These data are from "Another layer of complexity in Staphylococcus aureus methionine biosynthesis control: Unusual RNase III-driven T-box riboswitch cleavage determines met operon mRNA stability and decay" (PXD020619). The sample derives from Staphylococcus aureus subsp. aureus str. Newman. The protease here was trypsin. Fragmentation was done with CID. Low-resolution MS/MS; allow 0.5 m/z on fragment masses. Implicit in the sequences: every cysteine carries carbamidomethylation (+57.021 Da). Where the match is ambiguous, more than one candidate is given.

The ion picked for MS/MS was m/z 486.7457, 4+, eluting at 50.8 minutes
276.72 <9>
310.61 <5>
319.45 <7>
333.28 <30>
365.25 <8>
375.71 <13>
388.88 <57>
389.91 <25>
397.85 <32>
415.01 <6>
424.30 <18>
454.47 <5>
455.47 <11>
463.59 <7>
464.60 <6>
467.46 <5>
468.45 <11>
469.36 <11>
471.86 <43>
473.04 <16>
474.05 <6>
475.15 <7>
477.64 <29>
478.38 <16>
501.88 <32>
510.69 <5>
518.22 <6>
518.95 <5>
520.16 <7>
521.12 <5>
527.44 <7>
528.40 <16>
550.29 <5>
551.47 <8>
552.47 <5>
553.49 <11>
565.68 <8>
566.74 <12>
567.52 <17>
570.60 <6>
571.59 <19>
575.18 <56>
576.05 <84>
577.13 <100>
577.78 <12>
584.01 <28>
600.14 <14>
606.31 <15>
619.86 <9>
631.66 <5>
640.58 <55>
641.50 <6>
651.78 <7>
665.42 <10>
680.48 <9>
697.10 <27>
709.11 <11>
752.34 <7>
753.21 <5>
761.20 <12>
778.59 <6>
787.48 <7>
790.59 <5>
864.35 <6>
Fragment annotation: y3 +FAK at 365.25; y4 +Y at 528.40; y6++ +EH at 397.85; y7++ +D at 455.47; y9++ +QE at 584.01; y11++ +LI at 697.10; y12++ +Q at 761.20; y13+++ +H at 553.49; y14+++ +A at 577.13; y15+++ +K at 619.86; b4 at 424.30; b5++ +Q at 276.72; b7 +LI at 778.59; b10++ +QED at 576.05; b12++ +EH at 709.11; b13++ +Y at 790.59; b15+++ +FA at 600.14; b10-H2O++ at 566.74; b6++ or y5++ at 333.28; y10++ or b11++ at 640.58; y5 or b6 at 665.42
ID: SKAHQLIQEDEHYFAK
Chance of being right: 99%
PTMs: none | Formula: C87H130N24O27 | Precursor mass error: -0.0 ppm | Bond coverage: 11 of 15 | From protein: (S)-3-amino-2-methylpropionate transaminase (NWMN_2501, A0A0H3KF96) | Location: 14-29 | Protein's organism: Staphylococcus aureus | Observed mass: 1942.954 Da